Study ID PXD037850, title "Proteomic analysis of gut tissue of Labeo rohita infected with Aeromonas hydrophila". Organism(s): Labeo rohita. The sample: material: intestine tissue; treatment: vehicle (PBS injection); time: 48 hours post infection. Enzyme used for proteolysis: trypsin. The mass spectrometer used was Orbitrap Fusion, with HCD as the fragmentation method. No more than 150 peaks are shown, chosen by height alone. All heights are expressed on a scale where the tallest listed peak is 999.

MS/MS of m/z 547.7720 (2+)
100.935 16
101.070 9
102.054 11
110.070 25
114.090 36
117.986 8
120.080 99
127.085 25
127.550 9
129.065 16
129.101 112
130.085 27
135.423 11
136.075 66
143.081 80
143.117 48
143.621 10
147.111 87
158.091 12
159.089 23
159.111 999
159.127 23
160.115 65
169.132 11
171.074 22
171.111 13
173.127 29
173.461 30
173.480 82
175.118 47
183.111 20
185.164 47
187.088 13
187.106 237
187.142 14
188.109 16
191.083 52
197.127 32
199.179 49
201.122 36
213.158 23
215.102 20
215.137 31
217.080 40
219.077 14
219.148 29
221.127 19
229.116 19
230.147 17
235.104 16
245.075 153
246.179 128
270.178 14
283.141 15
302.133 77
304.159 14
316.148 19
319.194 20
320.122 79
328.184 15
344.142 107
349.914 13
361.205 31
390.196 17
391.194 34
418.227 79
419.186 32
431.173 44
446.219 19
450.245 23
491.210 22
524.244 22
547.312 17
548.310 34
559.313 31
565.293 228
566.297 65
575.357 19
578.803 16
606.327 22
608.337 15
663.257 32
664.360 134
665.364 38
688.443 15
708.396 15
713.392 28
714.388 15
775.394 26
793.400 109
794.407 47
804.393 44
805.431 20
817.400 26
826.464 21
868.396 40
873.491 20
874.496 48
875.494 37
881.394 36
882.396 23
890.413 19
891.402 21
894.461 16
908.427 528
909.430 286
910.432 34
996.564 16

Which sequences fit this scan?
{"SVDEVFGDVK": "high, 99%"}

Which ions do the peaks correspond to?
  159.11 a2
  908.43 y8
  909.43 y8 13C
  187.11 b2
  565.29 y5
  245.08 int. DE
  664.36 y6
  246.18 y2
  129.10 y1-18
  793.40 y7
  344.14 int. VDE
  120.08 imm(F)
  147.11 y1
  418.23 y4
  320.12 int. FGD
  302.13 b3
  160.12 a2 13C
  566.30 y5 13C
  794.41 y7 13C
  431.17 b4
  217.08 int. DE-28
  665.36 y6 13C
  201.12 int. EV-28
  910.43 y8 13C2
  419.19 int. VFGD
  361.21 y3
  130.09 y1-17
  775.39 y7-18
  491.21 int. DEVF
  891.40 y8-17
  215.10 int. VD
  890.41 y8-18
  229.12 int. EV
  188.11 b2 13C
  102.05 imm(E)

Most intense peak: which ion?
The m/z 159.111 peak is a2, meaning the first 2 residues (SV), charge 1+, minus CO.

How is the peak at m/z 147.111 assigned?
m/z 147.111: y1, the last residue (K), charge 1+.

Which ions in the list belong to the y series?
y1, y2, y3, y4, y5, y6, y7 and y8.

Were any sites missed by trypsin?
No, none.